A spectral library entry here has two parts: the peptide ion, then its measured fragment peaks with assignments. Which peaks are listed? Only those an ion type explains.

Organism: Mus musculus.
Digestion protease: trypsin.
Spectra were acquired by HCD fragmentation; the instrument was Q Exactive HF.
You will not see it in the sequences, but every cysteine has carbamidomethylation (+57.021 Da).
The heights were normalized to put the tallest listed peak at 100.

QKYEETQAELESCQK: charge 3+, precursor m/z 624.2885
```text
129.102 (int. 51) y1-H2O
136.076 (int. 30) Y immonium
147.114 (int. 29) y1
173.092 (int. 16) internal-AE-CO
201.086 (int. 22) internal-AE
215.139 (int. 12) internal-EL-CO
230.113 (int. 18) internal-TQ
240.133 (int. 19) b2-NH3
243.133 (int. 15) internal-EL
248.069 (int. 19) internal-SC
257.160 (int. 11) b2
258.145 (int. 19) y2-NH3
275.171 (int. 16) y2
289.095 (int. 11) internal-CQ
293.113 (int. 12) internal-YE
435.201 (int. 28) y3
522.232 (int. 75) y4
532.238 (int. 11) b4-NH3
633.265 (int. 25) y5-H2O
651.275 (int. 91) y5
661.288 (int. 12) b5-NH3
761.338 (int. 14) b6-H2O
764.359 (int. 100) y6
779.357 (int. 11) b6
875.393 (int. 18) y7-H2O
876.382 (int. 11) y7-NH3
893.397 (int. 54) y7
964.439 (int. 75) y8
1089.480 (int. 11) b9-H2O
1090.488 (int. 13) b9-H2O+i
1107.487 (int. 13) b9
```
Posterior probability: 99%

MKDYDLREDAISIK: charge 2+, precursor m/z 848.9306
```text
129.102 (int. 100) y1-H2O
130.086 (int. 39) y1-NH3
136.076 (int. 9) Y immonium
147.113 (int. 83) y1
260.143 (int. 17) b2
260.197 (int. 42) y2
347.229 (int. 77) y3
375.170 (int. 23) b3
460.314 (int. 17) y4
522.808 (int. 20) y9^2
531.347 (int. 40) y5
619.281 (int. 21) b10^2
653.262 (int. 23) b5
661.842 (int. 45) y11^2
675.823 (int. 22) b11^2
710.333 (int. 47) b12-H2O^2
719.345 (int. 65) b12^2
766.872 (int. 13) b13-H2O^2
775.885 (int. 24) b13^2
783.415 (int. 13) y13^2
839.923 (int. 46) precursor-H2O^2
1044.601 (int. 44) y9
1051.478 (int. 9) b8
1166.514 (int. 56) b9
1237.544 (int. 39) b10
1350.637 (int. 64) b11
1419.654 (int. 41) b12-H2O
1437.689 (int. 67) b12
1550.759 (int. 32) b13
```
Posterior probability: 99%